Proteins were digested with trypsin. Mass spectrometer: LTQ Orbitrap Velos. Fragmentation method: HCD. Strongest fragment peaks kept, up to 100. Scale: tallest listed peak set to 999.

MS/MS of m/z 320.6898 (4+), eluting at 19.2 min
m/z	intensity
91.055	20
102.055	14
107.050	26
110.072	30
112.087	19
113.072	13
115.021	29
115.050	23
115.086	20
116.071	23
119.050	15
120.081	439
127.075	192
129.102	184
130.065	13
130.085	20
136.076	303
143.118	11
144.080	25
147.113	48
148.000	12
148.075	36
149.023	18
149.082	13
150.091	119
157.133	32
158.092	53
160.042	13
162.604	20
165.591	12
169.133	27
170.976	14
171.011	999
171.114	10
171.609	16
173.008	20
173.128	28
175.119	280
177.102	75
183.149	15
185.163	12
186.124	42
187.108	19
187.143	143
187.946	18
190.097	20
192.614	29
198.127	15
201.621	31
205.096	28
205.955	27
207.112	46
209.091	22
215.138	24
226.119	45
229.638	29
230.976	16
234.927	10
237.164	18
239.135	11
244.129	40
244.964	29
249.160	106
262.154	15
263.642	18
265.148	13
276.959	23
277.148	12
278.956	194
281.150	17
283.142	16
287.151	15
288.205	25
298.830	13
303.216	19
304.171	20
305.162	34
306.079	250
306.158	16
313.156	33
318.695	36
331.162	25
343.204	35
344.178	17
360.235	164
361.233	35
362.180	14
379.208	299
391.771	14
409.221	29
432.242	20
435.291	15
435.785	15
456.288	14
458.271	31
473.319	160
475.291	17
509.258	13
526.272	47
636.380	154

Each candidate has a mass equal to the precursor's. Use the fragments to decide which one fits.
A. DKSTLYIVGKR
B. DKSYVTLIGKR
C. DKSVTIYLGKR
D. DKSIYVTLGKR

(C)

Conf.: 99%
Explained peaks: 175.119 [y(1)], 303.216 [y(2)], 360.235 [y(3)], 473.319 [y(4)], 237.164 [y(4)++], 636.380 [y(5)], 318.695 [y(5)++], 475.291 [y(8)++], 244.129 [b(2)], 331.162 [b(3)], 158.092 [y(1)-NH3], 343.204 [y(3)-NH3], 456.288 [y(4)-NH3], 226.119 [b(2)-H2O], 313.156 [b(3)-H2O], 112.087 [imm(R-NH3)], 136.076 [imm(Y)]